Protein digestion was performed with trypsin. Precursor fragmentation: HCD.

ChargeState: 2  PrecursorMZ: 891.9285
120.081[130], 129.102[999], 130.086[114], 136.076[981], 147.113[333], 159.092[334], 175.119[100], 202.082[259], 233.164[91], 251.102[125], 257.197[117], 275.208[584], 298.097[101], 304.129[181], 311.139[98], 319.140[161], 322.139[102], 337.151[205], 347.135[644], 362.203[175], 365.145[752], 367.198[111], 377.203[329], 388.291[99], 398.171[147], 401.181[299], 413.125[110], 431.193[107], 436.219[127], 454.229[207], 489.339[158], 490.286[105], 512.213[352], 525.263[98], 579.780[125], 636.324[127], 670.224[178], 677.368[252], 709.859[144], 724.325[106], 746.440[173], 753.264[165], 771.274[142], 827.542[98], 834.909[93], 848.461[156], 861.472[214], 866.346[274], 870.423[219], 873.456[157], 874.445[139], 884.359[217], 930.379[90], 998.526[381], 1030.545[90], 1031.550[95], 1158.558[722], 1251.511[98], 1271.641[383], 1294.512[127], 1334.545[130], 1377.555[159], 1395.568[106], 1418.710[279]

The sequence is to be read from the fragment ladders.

Precursor: m/z 891.9285; charge: 2+; neutral mass: 1781.842 Da.

y series, read from the C-terminus, beginning at water plus a proton (19.018):
y1 147.113: +128.095 = K
y2 275.208: +128.095 = K
y3 388.291: +113.083 = L/I
y4 489.339: +101.048 = T
y6 746.440: +257.101 = a gap (could be A + W, or C(+57.02) + P, or E + Q, in either order)
y7 861.472: +115.032 = D
y8 998.526: +137.054 = H
y9 1158.558: +160.032 = C(+57.02)
y10 1271.641: +113.083 = L/I
y11 1418.710: +147.069 = F
MH+ exceeds the last y ion by 364.14, corresponding to a gap, not read here

For the b series, read from the N-terminus and start from a proton (1.007):
b2 202.082: +201.075 = a gap (could be N + S, in either order)
b3 365.145: +163.063 = Y
b4 512.213: +147.068 = F
b? 1294.512: +782.299 = a gap, not read here
b? 1395.568: +101.056 = T
Subtract the last b ion from the whole peptide (MH+, less water): 369.27 = a gap, not read here

From these steps alone: [201.075 Da]YFLC(+57.02)HD[257.101 Da]TLKK. Each L may be isoleucine.

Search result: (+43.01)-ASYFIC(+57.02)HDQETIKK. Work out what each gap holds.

The gap of 201.075 is (+43.01)-AS, calculated 201.075.
The gap of 257.101 is QE, calculated 257.101.
Peptide mass: 1781.841 Da (calculated).

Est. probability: 99%
Labelled peaks: 120.081 -> Imm-F, 129.102 -> y1-H2O, 130.086 -> y1-NH3, 136.076 -> Imm-Y, 147.113 -> y1, 202.082 -> b2, 251.102 -> internal SY, 257.197 -> y2-H2O, 275.208 -> y2, 298.097 -> internal C(+57.02)H, 311.139 -> internal YF, 337.151 -> a3, 347.135 -> b3-H2O, 365.145 -> b3, 388.291 -> y3, 398.171 -> internal SYF, 413.125 -> internal C(+57.02)HD, 489.339 -> y4, 512.213 -> b4, 579.780 -> y9^2+, 636.324 -> y10^2+, 709.859 -> y11^2+, 746.440 -> y6, 834.909 -> y13^2+, 861.472 -> y7, 998.526 -> y8, 1158.558 -> y9, 1271.641 -> y10, 1294.512 -> b10, 1377.555 -> b11-H2O, 1395.568 -> b11, 1418.710 -> y11